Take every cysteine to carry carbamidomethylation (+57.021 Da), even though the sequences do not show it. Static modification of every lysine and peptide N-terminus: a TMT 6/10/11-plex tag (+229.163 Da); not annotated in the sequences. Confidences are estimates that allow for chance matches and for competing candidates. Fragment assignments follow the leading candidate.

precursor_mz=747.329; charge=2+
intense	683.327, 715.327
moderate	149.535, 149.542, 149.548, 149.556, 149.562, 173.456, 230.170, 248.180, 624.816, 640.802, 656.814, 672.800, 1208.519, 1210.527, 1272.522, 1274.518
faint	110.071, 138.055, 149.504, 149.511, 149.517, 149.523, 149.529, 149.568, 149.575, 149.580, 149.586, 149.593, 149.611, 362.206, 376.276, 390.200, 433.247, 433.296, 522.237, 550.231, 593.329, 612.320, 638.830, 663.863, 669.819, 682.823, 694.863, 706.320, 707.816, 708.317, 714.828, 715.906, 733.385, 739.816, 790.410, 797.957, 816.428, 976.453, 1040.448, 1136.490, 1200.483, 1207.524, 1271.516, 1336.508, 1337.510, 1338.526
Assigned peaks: 376.276 y1 +K, 433.296 y2 +G, 593.329 y3 +C, 390.200 b1 +C, 550.231 b2 +C, 733.385 y5-CH4SO, 1040.448 y7-CH4SO, 362.206 a1, 522.237 a2, 715.327 p-CH4SO++, 230.170 tag ion
Candidate: CCM[Oxidation]GM[Oxidation]CGK, 90%
Modifications: oxidation on M3 and oxidation on M5
Molecular formula: C51[13C]8H102N14[15N]2O18S5
Monoisotopic mass: 1492.6371 Da
Matched intensity: 27%
Bonds covered: 5 of 7
Protein: Antileukoproteinase (SLPI, P03973)
Protein positions: 117-124
Protein's organism: Homo sapiens
Order taken from the database: M3-M5

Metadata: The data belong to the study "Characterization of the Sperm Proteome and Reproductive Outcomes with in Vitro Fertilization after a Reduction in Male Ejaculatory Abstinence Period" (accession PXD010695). The biological source of the sample is Homo sapiens. Conditions of this sample: material: sperm from semen; clinical group: normal. Protein cleavage by trypsin. Fragmentation by HCD; spectra measured on Orbitrap Fusion.